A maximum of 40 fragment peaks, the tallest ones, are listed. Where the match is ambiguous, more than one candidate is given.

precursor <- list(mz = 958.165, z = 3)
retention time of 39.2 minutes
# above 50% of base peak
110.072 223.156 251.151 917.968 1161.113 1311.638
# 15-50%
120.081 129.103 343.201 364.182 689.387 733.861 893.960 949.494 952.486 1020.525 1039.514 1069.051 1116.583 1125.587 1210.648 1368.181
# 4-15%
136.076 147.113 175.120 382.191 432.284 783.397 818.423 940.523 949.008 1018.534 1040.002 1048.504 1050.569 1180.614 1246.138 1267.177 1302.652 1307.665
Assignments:
y1: 147.11
y4: 432.28
y7: 689.39
y8: 818.42
y10: 1020.53
y13: 1307.67
y20++: 1050.57
y22++: 1180.61
y23++: 1246.14
y24++: 1311.64
y25++: 1368.18
b2: 251.15
b3: 382.19
b12++: 733.86
b13++: 783.40
y1-H2O: 129.10
y11-NH3: 1116.58
y24-H2O++: 1302.65
b3-H2O: 364.18
b16-H2O++: 917.97
a2: 223.16
prec-NH3+++: 952.49
imm(H): 110.07
What it could be:
  HIMMEMPRPVLMVSSLTTEGAEATLK [highly likely]
Modified residues: none
Elemental formula: C123H210N32O38S4
Calculated monoisotopic mass: 2871.4367 Da
Explained intensity: 65%
Cleavages seen: 12 of 25
Organism: Nitratidesulfovibrio vulgaris
Measured neutral mass: 2871.473 Da

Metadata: Species in the dataset: Nitratidesulfovibrio vulgaris str. Hildenborough and Methanococcus maripaludis S2. The sample: material: whole cells; medium: CCMA medium, anaerobic, 37 °C; time: stationary phase. The sample was digested using trypsin. Instrument and fragmentation method: Orbitrap Exploris 480, HCD.